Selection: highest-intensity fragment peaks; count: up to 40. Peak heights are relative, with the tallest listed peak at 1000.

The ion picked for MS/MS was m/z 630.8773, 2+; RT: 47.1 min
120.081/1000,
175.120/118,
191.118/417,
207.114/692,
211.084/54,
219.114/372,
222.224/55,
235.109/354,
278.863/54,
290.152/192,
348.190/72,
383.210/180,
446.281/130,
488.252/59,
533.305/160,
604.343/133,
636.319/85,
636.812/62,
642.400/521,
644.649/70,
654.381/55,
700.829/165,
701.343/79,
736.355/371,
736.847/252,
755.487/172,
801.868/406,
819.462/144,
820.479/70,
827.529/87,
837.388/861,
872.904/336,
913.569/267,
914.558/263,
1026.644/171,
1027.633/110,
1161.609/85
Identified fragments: {"y3 +WIK": 446.281, "y5 +PV": 642.400, "y6 +I": 755.487, "y8 +SA": 913.569, "y9 +L": 1026.644, "b2 +SF": 235.109, "b3 +L": 348.190, "b5-H2O": 488.252, "a2": 207.114, "internal PVW": 383.210, "imm F": 120.081}
Potential peptides:
#1 SFLSAIPVWIK (0.99)
Modifications: none
Molecular formula: C63H97N13O14
Monoisotopic mass: 1259.7278 Da
Precursor error: +9.7 ppm
Cleavages seen: 5 of 10
Source protein: Carbamoyltransferase (C3Y92_00980, A0A4P6HG22)
Position in protein: 92-102
Observed mass: 1259.740 Da

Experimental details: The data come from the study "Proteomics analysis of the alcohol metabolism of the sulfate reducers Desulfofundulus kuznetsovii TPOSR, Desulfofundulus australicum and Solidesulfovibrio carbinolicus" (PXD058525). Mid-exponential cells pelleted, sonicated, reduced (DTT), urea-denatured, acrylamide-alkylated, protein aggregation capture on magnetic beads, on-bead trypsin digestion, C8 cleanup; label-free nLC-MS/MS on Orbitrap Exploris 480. Sample conditions: material: cells; genotype: wild type; treatment: electron donor: methanol; dose: 20 mM; medium: sulfate basal medium with cobalt and vitamin B12; time: mid-exponential phase. The digesting enzyme was trypsin. Acquired on Orbitrap Exploris 480 with HCD.